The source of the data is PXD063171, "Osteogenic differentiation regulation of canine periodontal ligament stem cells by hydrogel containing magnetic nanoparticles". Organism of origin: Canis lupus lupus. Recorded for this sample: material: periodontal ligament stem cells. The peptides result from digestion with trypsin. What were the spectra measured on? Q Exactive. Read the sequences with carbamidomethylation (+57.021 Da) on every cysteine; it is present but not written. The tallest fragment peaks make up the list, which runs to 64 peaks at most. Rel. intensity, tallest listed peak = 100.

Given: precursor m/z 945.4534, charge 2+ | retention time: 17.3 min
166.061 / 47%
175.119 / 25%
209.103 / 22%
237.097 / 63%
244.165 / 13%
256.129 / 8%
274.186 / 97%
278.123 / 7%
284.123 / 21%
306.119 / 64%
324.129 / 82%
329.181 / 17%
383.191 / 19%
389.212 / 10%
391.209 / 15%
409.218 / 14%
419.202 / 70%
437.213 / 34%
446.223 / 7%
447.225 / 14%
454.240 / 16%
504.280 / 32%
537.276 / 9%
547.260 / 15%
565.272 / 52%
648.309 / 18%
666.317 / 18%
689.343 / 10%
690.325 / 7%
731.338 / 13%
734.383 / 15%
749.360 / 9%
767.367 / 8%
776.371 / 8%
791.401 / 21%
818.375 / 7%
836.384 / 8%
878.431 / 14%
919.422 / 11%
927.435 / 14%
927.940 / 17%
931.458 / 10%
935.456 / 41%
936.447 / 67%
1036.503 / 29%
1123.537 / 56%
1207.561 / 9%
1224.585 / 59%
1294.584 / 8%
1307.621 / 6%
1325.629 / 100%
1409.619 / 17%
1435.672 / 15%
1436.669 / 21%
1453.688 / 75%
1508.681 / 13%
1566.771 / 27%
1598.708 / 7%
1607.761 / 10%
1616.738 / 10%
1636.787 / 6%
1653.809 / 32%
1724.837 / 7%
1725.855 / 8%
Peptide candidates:
* (fo)-HASLQTTSTGSGPFTDVR (0.90)
Modified residues: formylation on the N-terminus
Elemental formula: C79H124N24O30
Precursor error: +0.4 ppm
Matched intensity: 81%
Cleavages seen: 15 of 17
Assignments: y1 +R = 175.119; y2 +V = 274.186; y3 +D = 389.212; y6 +PFT = 734.383; y7 +G = 791.401; y8 +S = 878.431; y9 +G = 935.456; y10 +T = 1036.503; y11 +S = 1123.537; y12 +T = 1224.585; y13 +T = 1325.629; y14 +Q = 1453.688; y15 +L = 1566.771; y16 +S = 1653.809; y17 +A = 1724.837; b1 +(fo)-H = 166.061; b2 +A = 237.097; b3 +S = 324.129; b4 +L = 437.213; b5 +Q = 565.272; b6 +T = 666.317; b7 +T = 767.367; y12-NH3 = 1207.561; y13-H2O = 1307.621; y14-H2O = 1435.672; y14-NH3 = 1436.669; y16-NH3 = 1636.787; b3-H2O = 306.119; b4-H2O = 419.202; b5-H2O = 547.260; b6-H2O = 648.309; b7-H2O = 749.360; b8-H2O = 836.384; b16-H2O = 1598.708; a2 = 209.103; a4 = 409.218; a5 = 537.276; p-H2O++ = 936.447; int(SLQ) = 329.181; y17 iso1 = 1725.855